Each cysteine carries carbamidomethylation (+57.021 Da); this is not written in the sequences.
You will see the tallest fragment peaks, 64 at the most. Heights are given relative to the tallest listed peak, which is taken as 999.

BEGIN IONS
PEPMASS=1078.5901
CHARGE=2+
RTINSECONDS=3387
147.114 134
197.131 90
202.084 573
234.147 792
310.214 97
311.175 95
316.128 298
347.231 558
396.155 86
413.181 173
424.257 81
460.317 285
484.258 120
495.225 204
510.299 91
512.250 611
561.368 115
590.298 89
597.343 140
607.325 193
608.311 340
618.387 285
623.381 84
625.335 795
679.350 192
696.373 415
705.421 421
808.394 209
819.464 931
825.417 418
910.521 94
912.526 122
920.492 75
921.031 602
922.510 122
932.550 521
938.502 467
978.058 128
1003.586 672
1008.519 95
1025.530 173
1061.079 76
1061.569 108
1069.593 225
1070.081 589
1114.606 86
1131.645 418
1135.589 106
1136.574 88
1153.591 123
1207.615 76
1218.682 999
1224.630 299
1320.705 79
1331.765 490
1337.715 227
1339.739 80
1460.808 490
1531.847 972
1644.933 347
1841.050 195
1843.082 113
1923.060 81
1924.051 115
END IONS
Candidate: NSNPVIAELSQAINSGTLLSK
Confidence in the match: 0.99
Alternative assignments: n/a
Molecular formula: C92H158N26O33
Peaks accounted for:
y1	147.114
int PV	197.131
b2	202.084
y2	234.147
int PVI	310.214
int NPV	311.175
b3	316.128
y3	347.231
b4-NH3	396.155
b4	413.181
int NPVI	424.257
y4	460.317
a5	484.258
b5-NH3	495.225
int PVIAE	510.299
b5	512.250
y5	561.368
a6	597.343
b6-H2O	607.325
b6-NH3	608.311
y6	618.387
int PVIAEL	623.381
b6	625.335
b7-NH3	679.350
b7	696.373
y7	705.421
b8-NH3	808.394
y8	819.464
b8	825.417
b9-H2O	920.492
y18(2+)	921.031
y9	932.550
b9	938.502
y19(2+)	978.058
y10	1003.586
b10	1025.530
precursor-H2O(2+)	1069.593
precursor-NH3(2+)	1070.081
y11	1131.645
b11-H2O	1135.589
b11-NH3	1136.574
b11	1153.591
b12-NH3	1207.615
y12	1218.682
b12	1224.630
y13	1331.765
b13	1337.715
y14	1460.808
y15	1531.847
y16	1644.933
y18	1841.050

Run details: The sample was sourced from Homo sapiens. Protein digestion was performed with trypsin. Precursors were fragmented using HCD.